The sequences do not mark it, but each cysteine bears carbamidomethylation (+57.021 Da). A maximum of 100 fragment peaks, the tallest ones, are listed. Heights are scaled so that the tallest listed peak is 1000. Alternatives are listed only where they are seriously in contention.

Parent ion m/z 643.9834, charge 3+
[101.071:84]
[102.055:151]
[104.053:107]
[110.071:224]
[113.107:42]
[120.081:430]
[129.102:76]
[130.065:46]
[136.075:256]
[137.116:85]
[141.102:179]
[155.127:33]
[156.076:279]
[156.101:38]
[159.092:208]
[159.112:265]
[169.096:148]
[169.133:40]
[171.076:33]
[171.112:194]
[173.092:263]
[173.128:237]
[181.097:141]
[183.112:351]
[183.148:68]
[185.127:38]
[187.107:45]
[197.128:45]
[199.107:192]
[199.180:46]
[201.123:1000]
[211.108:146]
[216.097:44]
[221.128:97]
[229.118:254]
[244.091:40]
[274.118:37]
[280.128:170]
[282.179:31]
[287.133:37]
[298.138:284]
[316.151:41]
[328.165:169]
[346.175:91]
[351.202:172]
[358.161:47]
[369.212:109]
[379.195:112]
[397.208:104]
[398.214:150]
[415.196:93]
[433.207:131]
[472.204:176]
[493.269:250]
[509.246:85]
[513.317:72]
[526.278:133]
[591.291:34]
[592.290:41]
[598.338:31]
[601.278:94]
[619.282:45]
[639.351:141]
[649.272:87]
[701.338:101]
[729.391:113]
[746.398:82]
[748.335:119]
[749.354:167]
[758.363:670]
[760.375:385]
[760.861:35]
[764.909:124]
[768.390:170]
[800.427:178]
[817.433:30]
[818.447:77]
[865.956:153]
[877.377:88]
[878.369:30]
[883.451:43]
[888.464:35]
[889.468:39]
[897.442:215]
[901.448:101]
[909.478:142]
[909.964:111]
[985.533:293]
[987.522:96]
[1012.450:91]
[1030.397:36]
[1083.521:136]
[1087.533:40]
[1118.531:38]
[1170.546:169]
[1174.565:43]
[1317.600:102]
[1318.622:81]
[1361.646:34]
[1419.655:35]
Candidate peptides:
#1 EVSVPTFSWEEIQKHN, confident
Modifications: none | Chemical formula: C87H128N22O28 | Share of listed intensity explained: 53% | Backbone bonds with an ion: 11 of 15 | Source protein: Acyl-CoA 6-desaturase (FADS2, O95864) | Position in protein: 15-30 | Organism: Homo sapiens | Precursor neutral mass: 1928.928 Da | Stretches of unproven order: E1-V2, P5-T6, K14-N16
Fragment matches: 101.071: imm Q, 102.055: a1, 110.071: imm H, 120.081: imm F, 159.092: imm W, 159.112: int(VS-CO), 169.096: int(VS-H2O), 169.133: int(VP-CO), 171.112: int(PT-CO), 181.097: int(PT-H2O), 187.107: int(VS), 197.128: int(VP), 199.107: int(PT), 201.123: a2, 211.108: b2-H2O, 229.118: b2, 274.118: int(SW), 298.138: b3-H2O, 316.151: b3, 328.165: int(PTF-H2O), 346.175: int(PTF), 397.208: b4-H2O, 398.214: y3, 433.207: int(PTFS), 509.246: y4-NH3, 526.278: y4, 619.282: int(PTFSW), 639.351: y5, 701.338: y11-NH3²⁺, 749.354: y12-H2O²⁺, 758.363: y12²⁺, 760.375: b7, 768.390: y6, 897.442: y7, 1083.521: y8, 1170.546: y9, 1317.600: y10

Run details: This sample is of Homo sapiens origin. Tandem mass spectra were obtained by HCD.